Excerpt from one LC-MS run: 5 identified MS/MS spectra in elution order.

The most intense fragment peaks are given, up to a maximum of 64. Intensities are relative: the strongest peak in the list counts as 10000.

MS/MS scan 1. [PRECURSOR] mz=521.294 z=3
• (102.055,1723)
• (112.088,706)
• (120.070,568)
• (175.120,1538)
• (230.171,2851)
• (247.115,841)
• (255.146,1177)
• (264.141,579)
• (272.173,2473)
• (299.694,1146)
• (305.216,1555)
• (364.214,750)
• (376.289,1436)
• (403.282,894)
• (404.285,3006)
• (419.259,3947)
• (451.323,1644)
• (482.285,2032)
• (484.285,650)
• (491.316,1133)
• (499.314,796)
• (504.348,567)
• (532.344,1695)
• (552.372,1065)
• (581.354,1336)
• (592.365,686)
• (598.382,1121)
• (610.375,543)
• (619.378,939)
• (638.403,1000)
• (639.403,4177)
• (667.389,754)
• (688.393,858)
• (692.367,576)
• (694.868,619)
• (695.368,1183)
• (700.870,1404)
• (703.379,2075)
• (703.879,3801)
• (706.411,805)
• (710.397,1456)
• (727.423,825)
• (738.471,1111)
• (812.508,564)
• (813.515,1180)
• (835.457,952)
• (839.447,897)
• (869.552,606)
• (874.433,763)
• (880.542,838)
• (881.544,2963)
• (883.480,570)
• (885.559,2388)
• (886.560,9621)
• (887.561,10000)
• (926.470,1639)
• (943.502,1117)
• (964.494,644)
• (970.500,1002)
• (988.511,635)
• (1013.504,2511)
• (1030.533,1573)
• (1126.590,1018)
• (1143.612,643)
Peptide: (tmtpro)-NLSSEEVARPR (99%)
Calculated mass: 1560.8545 Da
Identified fragments:
• (102.055,1723) = imm E
• (112.088,706) = imm R-NH3
• (120.070,568) = unassigned
• (175.120,1538) = y1
• (230.171,2851) = unassigned
• (247.115,841) = unassigned
• (255.146,1177) = y2-NH3
• (264.141,579) = unassigned
• (272.173,2473) = y2
• (299.694,1146) = y5^2
• (305.216,1555) = tag ion
• (364.214,750) = y6^2
• (376.289,1436) = unassigned
• (403.282,894) = unassigned
• (404.285,3006) = unassigned
• (419.259,3947) = b1
• (451.323,1644) = unassigned
• (482.285,2032) = y4-NH3
• (484.285,650) = unassigned
• (491.316,1133) = unassigned
• (499.314,796) = y4
• (504.348,567) = a2
• (532.344,1695) = b2
• (552.372,1065) = unassigned
• (581.354,1336) = y5-NH3
• (592.365,686) = unassigned
• (598.382,1121) = y5
• (610.375,543) = unassigned
• (619.378,939) = b3
• (638.403,1000) = unassigned
• (639.403,4177) = unassigned
• (667.389,754) = unassigned
• (688.393,858) = b4-H2O
• (692.367,576) = unassigned
• (694.868,619) = unassigned
• (695.368,1183) = unassigned
• (700.870,1404) = unassigned
• (703.379,2075) = unassigned
• (703.879,3801) = unassigned
• (706.411,805) = b4
• (710.397,1456) = y6-NH3
• (727.423,825) = y6
• (738.471,1111) = unassigned
• (812.508,564) = unassigned
• (813.515,1180) = unassigned
• (835.457,952) = b5
• (839.447,897) = y7-NH3
• (869.552,606) = unassigned
• (874.433,763) = unassigned
• (880.542,838) = unassigned
• (881.544,2963) = unassigned
• (883.480,570) = unassigned
• (885.559,2388) = unassigned
• (886.560,9621) = unassigned
• (887.561,10000) = unassigned
• (926.470,1639) = y8-NH3
• (943.502,1117) = y8
• (964.494,644) = b6
• (970.500,1002) = unassigned
• (988.511,635) = unassigned
• (1013.504,2511) = y9-NH3
• (1030.533,1573) = y9
• (1126.590,1018) = y10-NH3
• (1143.612,643) = y10

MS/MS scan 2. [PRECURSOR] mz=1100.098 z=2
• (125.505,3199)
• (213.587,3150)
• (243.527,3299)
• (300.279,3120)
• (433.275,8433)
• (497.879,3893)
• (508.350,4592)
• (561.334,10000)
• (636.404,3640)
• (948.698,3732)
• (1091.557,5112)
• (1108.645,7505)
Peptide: (tmtpro)-QQPTC(cam)ATPEFVQGK(tmtpro) (90%)
Calculated mass: 2198.1651 Da
Identified fragments:
• (125.505,3199) = unassigned
• (213.587,3150) = unassigned
• (243.527,3299) = unassigned
• (300.279,3120) = unassigned
• (433.275,8433) = b1
• (497.879,3893) = unassigned
• (508.350,4592) = y2
• (561.334,10000) = b2
• (636.404,3640) = y3
• (948.698,3732) = unassigned
• (1091.557,5112) = b7
• (1108.645,7505) = y7

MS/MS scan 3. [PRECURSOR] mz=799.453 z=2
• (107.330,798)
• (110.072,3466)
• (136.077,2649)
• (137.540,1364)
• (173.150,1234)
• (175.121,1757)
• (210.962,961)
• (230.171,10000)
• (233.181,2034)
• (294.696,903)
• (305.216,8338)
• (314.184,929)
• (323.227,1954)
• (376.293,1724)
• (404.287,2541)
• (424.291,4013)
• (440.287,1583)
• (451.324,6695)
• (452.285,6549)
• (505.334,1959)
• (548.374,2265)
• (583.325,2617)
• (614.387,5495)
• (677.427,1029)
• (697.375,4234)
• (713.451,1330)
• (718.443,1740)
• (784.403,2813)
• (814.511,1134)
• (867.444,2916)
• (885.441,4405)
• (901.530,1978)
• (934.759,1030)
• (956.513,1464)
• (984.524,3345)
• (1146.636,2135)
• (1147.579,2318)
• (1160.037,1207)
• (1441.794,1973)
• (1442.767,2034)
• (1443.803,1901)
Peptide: (tmtpro)-FMNSTVYK(tmtpro) (99%)
Calculated mass: 1596.8831 Da
Identified fragments:
• (107.330,798) = unassigned
• (110.072,3466) = unassigned
• (136.077,2649) = imm Y
• (137.540,1364) = unassigned
• (173.150,1234) = unassigned
• (175.121,1757) = unassigned
• (210.962,961) = unassigned
• (230.171,10000) = unassigned
• (233.181,2034) = unassigned
• (294.696,903) = unassigned
• (305.216,8338) = tag ion
• (314.184,929) = unassigned
• (323.227,1954) = unassigned
• (376.293,1724) = unassigned
• (404.287,2541) = unassigned
• (424.291,4013) = a1
• (440.287,1583) = unassigned
• (451.324,6695) = y1
• (452.285,6549) = b1
• (505.334,1959) = unassigned
• (548.374,2265) = unassigned
• (583.325,2617) = b2
• (614.387,5495) = y2
• (677.427,1029) = unassigned
• (697.375,4234) = b3
• (713.451,1330) = y3
• (718.443,1740) = unassigned
• (784.403,2813) = b4
• (814.511,1134) = y4
• (867.444,2916) = b5-H2O
• (885.441,4405) = b5
• (901.530,1978) = y5
• (934.759,1030) = unassigned
• (956.513,1464) = unassigned
• (984.524,3345) = b6
• (1146.636,2135) = y7
• (1147.579,2318) = b7
• (1160.037,1207) = unassigned
• (1441.794,1973) = unassigned
• (1442.767,2034) = unassigned
• (1443.803,1901) = unassigned

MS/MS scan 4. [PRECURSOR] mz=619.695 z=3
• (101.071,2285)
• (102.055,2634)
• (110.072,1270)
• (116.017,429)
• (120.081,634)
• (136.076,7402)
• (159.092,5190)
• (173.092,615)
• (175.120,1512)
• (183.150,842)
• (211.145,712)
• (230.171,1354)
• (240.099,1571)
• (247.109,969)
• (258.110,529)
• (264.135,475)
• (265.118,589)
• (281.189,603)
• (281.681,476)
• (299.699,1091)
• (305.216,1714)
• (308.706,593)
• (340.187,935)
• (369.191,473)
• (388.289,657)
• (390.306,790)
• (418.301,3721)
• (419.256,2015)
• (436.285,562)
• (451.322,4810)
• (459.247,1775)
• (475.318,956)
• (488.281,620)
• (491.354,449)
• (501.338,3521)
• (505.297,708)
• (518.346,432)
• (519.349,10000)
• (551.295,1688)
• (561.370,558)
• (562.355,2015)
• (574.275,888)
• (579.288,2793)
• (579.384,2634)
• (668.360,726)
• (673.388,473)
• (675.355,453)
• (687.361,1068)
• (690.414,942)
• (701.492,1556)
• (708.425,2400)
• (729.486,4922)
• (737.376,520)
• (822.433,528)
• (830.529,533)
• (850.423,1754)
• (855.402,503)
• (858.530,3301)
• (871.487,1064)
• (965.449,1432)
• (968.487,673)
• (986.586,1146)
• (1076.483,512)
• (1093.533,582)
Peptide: (tmtpro)-LTPLEQYEQK(tmtpro) (99%)
Calculated mass: 1856.0541 Da
Identified fragments:
• (101.071,2285) = imm Q
• (102.055,2634) = imm E
• (110.072,1270) = unassigned
• (116.017,429) = unassigned
• (120.081,634) = unassigned
• (136.076,7402) = imm Y
• (159.092,5190) = unassigned
• (173.092,615) = unassigned
• (175.120,1512) = unassigned
• (183.150,842) = int(PL-CO)
• (211.145,712) = int(PL)
• (230.171,1354) = unassigned
• (240.099,1571) = int(EQ-H2O)
• (247.109,969) = unassigned
• (258.110,529) = int(EQ)
• (264.135,475) = unassigned
• (265.118,589) = unassigned
• (281.189,603) = unassigned
• (281.681,476) = y2-NH3^2
• (299.699,1091) = unassigned
• (305.216,1714) = tag ion
• (308.706,593) = unassigned
• (340.187,935) = int(PLE)
• (369.191,473) = unassigned
• (388.289,657) = unassigned
• (390.306,790) = a1
• (418.301,3721) = b1
• (419.256,2015) = unassigned
• (436.285,562) = unassigned
• (451.322,4810) = y1
• (459.247,1775) = unassigned
• (475.318,956) = unassigned
• (488.281,620) = unassigned
• (491.354,449) = a2
• (501.338,3521) = b2-H2O
• (505.297,708) = unassigned
• (518.346,432) = unassigned
• (519.349,10000) = b2
• (551.295,1688) = unassigned
• (561.370,558) = y2-H2O
• (562.355,2015) = y2-NH3
• (574.275,888) = unassigned
• (579.288,2793) = unassigned
• (579.384,2634) = y2
• (668.360,726) = unassigned
• (673.388,473) = unassigned
• (675.355,453) = unassigned
• (687.361,1068) = unassigned
• (690.414,942) = y3-H2O
• (701.492,1556) = a4
• (708.425,2400) = y3
• (729.486,4922) = b4
• (737.376,520) = unassigned
• (822.433,528) = unassigned
• (830.529,533) = unassigned
• (850.423,1754) = unassigned
• (855.402,503) = unassigned
• (858.530,3301) = b5
• (871.487,1064) = y4
• (965.449,1432) = unassigned
• (968.487,673) = unassigned
• (986.586,1146) = b6
• (1076.483,512) = unassigned
• (1093.533,582) = unassigned

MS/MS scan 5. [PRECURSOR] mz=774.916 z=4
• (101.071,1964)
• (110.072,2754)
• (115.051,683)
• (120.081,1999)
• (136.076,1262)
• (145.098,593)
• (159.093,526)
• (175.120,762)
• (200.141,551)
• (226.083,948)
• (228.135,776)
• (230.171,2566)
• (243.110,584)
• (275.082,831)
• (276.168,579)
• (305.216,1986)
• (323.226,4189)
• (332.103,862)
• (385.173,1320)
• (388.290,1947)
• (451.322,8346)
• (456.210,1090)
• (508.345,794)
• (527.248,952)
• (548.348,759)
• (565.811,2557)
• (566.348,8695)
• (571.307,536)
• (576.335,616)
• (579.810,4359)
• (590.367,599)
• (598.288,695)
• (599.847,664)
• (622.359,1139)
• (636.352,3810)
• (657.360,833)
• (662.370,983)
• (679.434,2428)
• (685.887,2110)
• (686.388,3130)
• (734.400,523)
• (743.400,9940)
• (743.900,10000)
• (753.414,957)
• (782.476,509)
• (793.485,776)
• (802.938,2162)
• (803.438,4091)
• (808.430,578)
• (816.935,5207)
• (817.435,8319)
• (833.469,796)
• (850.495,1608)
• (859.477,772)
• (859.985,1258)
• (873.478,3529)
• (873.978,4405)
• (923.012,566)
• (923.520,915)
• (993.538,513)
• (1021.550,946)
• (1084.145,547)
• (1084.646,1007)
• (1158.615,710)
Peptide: (tmtpro)-TADQTSLHLVDFLVQNC(cam)GNLDK(tmtpro) (99%)
Calculated mass: 3095.6207 Da
Identified fragments:
• (101.071,1964) = imm Q
• (110.072,2754) = imm H
• (115.051,683) = unassigned
• (120.081,1999) = imm F
• (136.076,1262) = unassigned
• (145.098,593) = unassigned
• (159.093,526) = unassigned
• (175.120,762) = unassigned
• (200.141,551) = int(VQ-CO)
• (226.083,948) = unassigned
• (228.135,776) = int(VQ)
• (230.171,2566) = unassigned
• (243.110,584) = int(QN)
• (275.082,831) = int(NC(cam))
• (276.168,579) = unassigned
• (305.216,1986) = tag ion
• (323.226,4189) = unassigned
• (332.103,862) = int(NC(cam)G)
• (385.173,1320) = unassigned
• (388.290,1947) = unassigned
• (451.322,8346) = y1
• (456.210,1090) = unassigned
• (508.345,794) = unassigned
• (527.248,952) = unassigned
• (548.348,759) = unassigned
• (565.811,2557) = unassigned
• (566.348,8695) = y2
• (571.307,536) = unassigned
• (576.335,616) = unassigned
• (579.810,4359) = b8^2
• (590.367,599) = unassigned
• (598.288,695) = unassigned
• (599.847,664) = unassigned
• (622.359,1139) = unassigned
• (636.352,3810) = b9^2
• (657.360,833) = unassigned
• (662.370,983) = unassigned
• (679.434,2428) = y3
• (685.887,2110) = b10^2
• (686.388,3130) = b10^2 iso1
• (734.400,523) = b11-H2O^2
• (743.400,9940) = b11^2
• (743.900,10000) = b11^2 iso1
• (753.414,957) = unassigned
• (782.476,509) = unassigned
• (793.485,776) = unassigned
• (802.938,2162) = unassigned
• (803.438,4091) = unassigned
• (808.430,578) = unassigned
• (816.935,5207) = b12^2
• (817.435,8319) = b12^2 iso1
• (833.469,796) = y5-NH3
• (850.495,1608) = y5
• (859.477,772) = unassigned
• (859.985,1258) = unassigned
• (873.478,3529) = b13^2
• (873.978,4405) = b13^2 iso1
• (923.012,566) = b14^2
• (923.520,915) = b14^2 iso1
• (993.538,513) = unassigned
• (1021.550,946) = b7
• (1084.145,547) = unassigned
• (1084.646,1007) = unassigned
• (1158.615,710) = b8

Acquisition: The sample originates from Mus musculus. Digest: trypsin. The peptides were measured on Orbitrap Fusion Lumos.